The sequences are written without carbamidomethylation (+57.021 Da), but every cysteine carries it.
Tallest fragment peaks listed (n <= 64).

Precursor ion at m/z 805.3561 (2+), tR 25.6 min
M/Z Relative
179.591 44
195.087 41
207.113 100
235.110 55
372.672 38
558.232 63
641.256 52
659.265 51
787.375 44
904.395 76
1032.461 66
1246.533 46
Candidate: SFEDVQDLENEER
Estimated confidence: 0.85
Modified residues: none
Monoisotopic mass: 1608.6904 Da
Matched intensity: 58%
Bond coverage: 4 of 12
Marked peaks: 207.113 a2, 904.395 y7, 1032.461 y8, 235.110 b2, 659.265 y5-17, 1246.533 y10

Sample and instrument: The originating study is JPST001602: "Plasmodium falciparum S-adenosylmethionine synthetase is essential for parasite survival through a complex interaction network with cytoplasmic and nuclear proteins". Recorded for this sample: organism: Plasmodium falciparum; strain: NF54; extract: streptavidin pull-down of biotinylated proteins; method: nanoLC-MS/MS Orbitrap Exploris 480 DDA positive mode. Peptides were produced with trypsin as the protease. MS/MS fragmentation: HCD.